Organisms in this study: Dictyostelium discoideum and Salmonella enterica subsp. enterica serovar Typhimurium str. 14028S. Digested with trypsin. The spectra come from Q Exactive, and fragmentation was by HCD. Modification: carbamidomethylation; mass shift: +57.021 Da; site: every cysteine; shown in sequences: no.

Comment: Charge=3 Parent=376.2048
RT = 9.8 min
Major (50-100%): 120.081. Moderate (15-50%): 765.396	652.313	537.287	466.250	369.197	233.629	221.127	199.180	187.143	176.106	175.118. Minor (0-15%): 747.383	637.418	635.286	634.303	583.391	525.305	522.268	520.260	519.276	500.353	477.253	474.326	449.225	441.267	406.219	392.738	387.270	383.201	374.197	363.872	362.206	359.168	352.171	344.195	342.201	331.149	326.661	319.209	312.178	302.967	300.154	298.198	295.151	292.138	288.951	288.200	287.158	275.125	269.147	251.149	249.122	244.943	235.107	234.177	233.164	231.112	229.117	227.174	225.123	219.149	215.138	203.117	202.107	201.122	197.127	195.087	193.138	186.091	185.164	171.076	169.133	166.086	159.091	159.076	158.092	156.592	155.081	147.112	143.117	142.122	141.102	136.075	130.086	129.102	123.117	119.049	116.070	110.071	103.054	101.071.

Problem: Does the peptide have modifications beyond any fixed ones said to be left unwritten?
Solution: No modifications to list.

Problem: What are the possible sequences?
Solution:
- FTIIDAPGHR - 99%

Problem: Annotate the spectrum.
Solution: immonium F 120.08 | y6+ 652.31 | y4+ 466.25 | TI-CO internal 187.14 | y5+ 537.29 | y1+ 175.12 | y4++ 233.63 | a2+ 221.13 | II-CO internal 199.18 | y7+ 765.40 | y3+ 369.20 | immonium H 110.07 | TI internal 215.14 | ID internal 229.12 | b2+ 249.12 | b2-H2O+ 231.11 | IID internal 342.20 | b3-H2O+ 344.20 | y5++ 269.15 | y4-NH3+ 449.23 | II internal 227.17 | TI-H2O internal 197.13 | ID-CO internal 201.12 | y2+ 312.18 | y1-NH3+ 158.09 | y7++ 383.20 | IDA internal 300.15 | y6-NH3+ 635.29 | y6++ 326.66 | y5-NH3+ 520.26 | y6-H2O+ 634.30 | y3-NH3+ 352.17 | y2++ 156.59 | GH internal 195.09 | PG internal 155.08 | y7-H2O++ 374.20 | y7-H2O+ 747.38 | b3+ 362.21 | y2-NH3+ 295.15 | PGH internal 292.14